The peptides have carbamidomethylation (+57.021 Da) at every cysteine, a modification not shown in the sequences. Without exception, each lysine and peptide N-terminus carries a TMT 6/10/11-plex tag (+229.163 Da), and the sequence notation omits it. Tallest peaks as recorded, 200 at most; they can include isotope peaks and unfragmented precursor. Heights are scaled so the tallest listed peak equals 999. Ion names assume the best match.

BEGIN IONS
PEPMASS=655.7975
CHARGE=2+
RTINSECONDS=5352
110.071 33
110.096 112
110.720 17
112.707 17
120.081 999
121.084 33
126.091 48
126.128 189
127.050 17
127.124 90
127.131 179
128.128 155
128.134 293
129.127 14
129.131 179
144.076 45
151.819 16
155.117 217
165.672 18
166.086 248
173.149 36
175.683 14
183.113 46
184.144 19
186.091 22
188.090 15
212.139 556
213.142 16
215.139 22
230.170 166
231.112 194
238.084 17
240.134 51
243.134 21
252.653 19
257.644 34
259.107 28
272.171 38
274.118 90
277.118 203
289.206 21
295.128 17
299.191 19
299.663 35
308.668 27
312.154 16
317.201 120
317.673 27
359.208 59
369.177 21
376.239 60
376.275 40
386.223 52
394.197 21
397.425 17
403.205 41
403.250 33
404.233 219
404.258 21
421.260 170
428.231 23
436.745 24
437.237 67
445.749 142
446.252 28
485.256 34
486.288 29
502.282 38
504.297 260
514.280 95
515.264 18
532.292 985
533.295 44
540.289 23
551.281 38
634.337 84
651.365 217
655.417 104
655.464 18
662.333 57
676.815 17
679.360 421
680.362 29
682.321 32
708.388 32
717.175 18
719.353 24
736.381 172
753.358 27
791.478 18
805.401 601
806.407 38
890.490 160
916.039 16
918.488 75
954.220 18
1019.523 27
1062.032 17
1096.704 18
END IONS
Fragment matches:
* 166.09 = y1
* 295.13 = y2
* 317.20 = b1
* 404.23 = b2
* 532.29 = b3
* 679.36 = b4
* 736.38 = b5
* 277.12 = y2-H2O
* 386.22 = b2-H2O
* 514.28 = b3-H2O
* 515.26 = b3-NH3
* 662.33 = b4-NH3
* 719.35 = b5-NH3
* 805.40 = b6-H3PO4
* 918.49 = b7-H3PO4
* 289.21 = a1
* 376.24 = a2
* 504.30 = a3
* 651.37 = a4
* 708.39 = a5
* 215.14 = int LE-CO
* 243.13 = int LE
* 120.08 = immonium F
* 230.17 = tag ion
* 126.13 = reporter
* 127.12 = reporter
* 127.13 = reporter
* 128.13 = reporter
* 128.13 = reporter
* 129.13 = reporter
* 129.13 = reporter
* 121.08 = immonium F M+1
* 533.30 = b3 M+1
* 680.36 = b4 M+1
* 806.41 = b6-H3PO4 M+1
Proposed peptides:
1) SSQFGS(+79.97)LEF [0.99]
Modifications: phosphorylation on S6
Formula: C53[13C]4H85N11[15N]O21P
Precursor mass error: +0.8 ppm
Share of listed intensity explained: 66%
Cleavages seen: 7 of 8
Taxon: Homo sapiens
Stretches of unproven order: S6-L7

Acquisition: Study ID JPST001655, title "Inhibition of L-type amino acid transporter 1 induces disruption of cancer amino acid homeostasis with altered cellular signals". Species of origin: Homo sapiens. Conditions of this sample: material: biliary tract cancer cells; strain: KKU-100; time: 15 min; extract: Fe(III)-IMAC phosphopeptide enrichment. Digestion of the proteins employed trypsin. Instrument for these spectra: Q Exactive.